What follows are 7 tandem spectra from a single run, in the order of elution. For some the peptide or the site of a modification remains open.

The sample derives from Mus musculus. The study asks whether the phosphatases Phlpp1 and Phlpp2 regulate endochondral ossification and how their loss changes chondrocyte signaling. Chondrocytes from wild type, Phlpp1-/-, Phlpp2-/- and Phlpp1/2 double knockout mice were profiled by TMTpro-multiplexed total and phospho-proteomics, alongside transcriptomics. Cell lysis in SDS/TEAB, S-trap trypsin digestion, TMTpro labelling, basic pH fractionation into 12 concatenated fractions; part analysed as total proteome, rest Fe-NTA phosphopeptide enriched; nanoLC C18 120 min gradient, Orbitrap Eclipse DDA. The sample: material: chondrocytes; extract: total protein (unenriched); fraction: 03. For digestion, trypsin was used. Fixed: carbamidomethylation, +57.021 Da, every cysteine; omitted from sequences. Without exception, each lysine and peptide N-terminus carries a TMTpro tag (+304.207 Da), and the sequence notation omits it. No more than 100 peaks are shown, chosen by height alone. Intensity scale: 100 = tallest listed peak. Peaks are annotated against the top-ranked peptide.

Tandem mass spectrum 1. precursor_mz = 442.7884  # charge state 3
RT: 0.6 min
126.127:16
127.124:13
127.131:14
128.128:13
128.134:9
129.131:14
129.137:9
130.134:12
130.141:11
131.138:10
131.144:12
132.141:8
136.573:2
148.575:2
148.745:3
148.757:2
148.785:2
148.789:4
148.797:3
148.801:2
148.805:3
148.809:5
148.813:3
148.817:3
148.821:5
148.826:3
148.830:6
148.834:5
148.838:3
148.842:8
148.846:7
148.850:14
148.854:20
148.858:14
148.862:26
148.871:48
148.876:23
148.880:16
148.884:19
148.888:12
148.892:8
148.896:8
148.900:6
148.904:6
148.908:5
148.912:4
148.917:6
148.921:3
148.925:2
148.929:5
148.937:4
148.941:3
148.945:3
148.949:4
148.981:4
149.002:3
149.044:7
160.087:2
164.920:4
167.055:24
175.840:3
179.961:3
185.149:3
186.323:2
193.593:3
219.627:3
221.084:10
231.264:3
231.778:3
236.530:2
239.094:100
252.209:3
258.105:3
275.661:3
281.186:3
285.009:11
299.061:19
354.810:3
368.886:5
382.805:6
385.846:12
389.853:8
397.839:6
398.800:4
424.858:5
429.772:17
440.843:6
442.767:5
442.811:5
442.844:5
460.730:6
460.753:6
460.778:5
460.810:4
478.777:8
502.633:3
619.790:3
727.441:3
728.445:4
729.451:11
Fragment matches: nothing assigned
Potential peptides: unknown
Neutral mass: 1325.343 Da

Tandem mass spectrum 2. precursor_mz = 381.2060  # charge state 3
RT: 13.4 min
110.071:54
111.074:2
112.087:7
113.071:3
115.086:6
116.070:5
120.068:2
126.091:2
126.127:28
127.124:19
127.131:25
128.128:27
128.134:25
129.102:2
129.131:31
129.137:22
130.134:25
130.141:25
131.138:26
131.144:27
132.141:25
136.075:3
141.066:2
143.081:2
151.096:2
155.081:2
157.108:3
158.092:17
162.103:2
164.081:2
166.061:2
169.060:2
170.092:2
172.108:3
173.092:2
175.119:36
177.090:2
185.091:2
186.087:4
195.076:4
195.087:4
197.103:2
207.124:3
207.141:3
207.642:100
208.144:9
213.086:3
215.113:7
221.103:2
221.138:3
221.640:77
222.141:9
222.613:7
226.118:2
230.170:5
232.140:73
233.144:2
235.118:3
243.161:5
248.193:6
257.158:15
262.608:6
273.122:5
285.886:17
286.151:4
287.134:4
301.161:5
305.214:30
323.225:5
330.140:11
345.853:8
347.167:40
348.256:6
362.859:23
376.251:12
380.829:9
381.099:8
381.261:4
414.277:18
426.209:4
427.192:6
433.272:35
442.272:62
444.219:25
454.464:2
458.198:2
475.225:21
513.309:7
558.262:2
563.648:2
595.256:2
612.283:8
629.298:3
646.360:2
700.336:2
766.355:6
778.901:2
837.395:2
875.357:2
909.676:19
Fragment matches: nothing assigned
Potential peptides: no confident match
Neutral mass: 1140.596 Da

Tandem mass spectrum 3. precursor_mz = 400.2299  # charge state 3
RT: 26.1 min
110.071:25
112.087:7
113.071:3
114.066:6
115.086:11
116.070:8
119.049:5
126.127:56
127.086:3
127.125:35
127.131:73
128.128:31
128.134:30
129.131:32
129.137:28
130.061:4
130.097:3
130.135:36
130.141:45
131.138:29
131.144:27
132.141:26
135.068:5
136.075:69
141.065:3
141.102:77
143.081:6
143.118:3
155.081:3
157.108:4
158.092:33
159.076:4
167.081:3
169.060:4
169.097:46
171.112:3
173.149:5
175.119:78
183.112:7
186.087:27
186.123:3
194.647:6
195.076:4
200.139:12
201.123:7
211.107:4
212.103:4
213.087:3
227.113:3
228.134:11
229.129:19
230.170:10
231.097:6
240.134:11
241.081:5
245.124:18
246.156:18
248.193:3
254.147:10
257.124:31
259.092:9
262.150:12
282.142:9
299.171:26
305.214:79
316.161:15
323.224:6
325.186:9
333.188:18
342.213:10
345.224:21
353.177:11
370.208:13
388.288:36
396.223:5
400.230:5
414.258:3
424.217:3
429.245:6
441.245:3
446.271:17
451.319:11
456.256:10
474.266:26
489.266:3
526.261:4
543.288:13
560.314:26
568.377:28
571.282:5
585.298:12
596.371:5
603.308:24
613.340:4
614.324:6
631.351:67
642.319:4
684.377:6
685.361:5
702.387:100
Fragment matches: nothing assigned
Potential peptides: not identified
Neutral mass: 1197.668 Da

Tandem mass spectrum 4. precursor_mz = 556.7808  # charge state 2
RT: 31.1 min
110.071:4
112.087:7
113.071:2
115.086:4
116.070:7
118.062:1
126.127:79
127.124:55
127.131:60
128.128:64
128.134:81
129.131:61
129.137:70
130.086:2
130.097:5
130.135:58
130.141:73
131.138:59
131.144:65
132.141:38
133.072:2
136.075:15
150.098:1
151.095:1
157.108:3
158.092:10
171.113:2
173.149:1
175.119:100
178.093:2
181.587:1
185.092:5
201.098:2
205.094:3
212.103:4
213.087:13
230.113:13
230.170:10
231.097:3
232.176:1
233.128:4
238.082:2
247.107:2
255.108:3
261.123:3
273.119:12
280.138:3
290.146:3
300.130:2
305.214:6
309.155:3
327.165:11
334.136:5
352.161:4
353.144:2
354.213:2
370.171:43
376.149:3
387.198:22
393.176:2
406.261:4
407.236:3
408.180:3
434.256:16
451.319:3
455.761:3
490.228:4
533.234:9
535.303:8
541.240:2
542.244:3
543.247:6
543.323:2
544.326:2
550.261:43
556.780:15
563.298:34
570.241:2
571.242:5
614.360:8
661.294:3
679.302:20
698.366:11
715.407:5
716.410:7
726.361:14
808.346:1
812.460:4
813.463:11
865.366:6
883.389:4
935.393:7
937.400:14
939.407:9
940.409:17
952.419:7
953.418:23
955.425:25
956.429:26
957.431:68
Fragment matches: nothing assigned
Potential peptides: unassigned
Neutral mass: 1111.547 Da

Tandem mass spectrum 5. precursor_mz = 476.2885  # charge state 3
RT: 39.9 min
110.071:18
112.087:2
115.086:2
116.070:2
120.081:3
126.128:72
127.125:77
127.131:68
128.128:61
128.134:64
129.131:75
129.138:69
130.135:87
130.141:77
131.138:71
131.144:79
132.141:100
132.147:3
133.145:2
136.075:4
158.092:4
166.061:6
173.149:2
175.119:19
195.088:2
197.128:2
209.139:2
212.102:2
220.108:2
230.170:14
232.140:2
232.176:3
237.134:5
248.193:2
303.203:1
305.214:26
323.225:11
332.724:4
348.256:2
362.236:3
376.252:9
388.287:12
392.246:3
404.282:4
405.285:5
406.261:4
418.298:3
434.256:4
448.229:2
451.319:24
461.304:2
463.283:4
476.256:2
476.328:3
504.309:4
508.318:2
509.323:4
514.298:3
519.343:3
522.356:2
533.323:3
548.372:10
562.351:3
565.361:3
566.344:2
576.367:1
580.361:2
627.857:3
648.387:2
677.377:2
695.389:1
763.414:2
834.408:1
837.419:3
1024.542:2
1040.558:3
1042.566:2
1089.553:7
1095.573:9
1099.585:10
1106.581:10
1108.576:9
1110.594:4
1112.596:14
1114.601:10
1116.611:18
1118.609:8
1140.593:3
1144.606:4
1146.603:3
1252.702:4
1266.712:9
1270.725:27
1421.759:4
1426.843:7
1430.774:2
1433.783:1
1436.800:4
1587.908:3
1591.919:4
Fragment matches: nothing assigned
Potential peptides: unidentified
Neutral mass: 1425.844 Da

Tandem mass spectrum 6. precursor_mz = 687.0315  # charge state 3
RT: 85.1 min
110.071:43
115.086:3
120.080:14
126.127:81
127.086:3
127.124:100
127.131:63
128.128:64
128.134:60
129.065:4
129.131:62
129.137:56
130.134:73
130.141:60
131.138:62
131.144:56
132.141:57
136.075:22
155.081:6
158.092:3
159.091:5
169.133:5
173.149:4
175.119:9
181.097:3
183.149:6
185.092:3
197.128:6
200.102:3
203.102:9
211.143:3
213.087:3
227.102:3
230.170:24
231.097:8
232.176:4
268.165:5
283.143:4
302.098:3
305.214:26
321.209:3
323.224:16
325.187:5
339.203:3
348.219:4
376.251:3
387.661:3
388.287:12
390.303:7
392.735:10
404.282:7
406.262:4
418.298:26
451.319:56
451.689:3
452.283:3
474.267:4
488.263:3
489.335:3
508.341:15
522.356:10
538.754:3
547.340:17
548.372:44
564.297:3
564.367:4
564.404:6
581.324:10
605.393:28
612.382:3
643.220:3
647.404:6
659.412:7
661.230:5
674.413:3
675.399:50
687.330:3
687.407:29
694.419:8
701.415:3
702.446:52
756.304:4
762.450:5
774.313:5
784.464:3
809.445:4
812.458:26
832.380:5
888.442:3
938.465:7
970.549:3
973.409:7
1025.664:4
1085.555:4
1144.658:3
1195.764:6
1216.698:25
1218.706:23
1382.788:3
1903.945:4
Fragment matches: imm H (110.071) | imm F (120.080) | reporter (126.127) | reporter (127.124) | reporter (127.131) | reporter (128.128) | reporter (128.134) | reporter (129.131) | reporter (129.137) | reporter (130.134) | reporter (130.141) | reporter (131.138) | reporter (131.144) | reporter (132.141) | imm Y (136.075) | intact tag (305.214) | y1 (451.319) | b1 (452.283) | y2 (522.356) | b2 (581.324) | y3 (659.412) | b5 (938.465)
Potential peptides:
#1 FEPMELYGEHAK	low, 60%
Neutral mass: 2058.073 Da

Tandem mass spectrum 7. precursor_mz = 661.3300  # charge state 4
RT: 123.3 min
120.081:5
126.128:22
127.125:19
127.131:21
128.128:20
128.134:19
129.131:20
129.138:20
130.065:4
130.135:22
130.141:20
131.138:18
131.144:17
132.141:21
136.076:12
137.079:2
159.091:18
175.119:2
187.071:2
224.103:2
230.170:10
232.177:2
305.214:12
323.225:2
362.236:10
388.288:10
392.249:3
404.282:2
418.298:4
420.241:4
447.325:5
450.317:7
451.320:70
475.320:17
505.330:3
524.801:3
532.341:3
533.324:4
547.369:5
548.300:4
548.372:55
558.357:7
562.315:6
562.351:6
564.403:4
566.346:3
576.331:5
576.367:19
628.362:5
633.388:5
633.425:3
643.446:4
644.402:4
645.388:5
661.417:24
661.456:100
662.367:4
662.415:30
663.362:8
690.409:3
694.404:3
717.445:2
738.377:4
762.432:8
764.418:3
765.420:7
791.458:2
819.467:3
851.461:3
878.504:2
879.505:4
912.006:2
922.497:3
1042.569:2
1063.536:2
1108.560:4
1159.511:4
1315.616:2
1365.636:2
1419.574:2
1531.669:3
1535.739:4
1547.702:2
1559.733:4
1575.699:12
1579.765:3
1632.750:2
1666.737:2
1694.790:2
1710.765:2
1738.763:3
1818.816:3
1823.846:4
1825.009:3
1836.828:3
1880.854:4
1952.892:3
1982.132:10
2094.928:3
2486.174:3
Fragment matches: nothing assigned
Potential peptides: not identified
Neutral mass: 2641.291 Da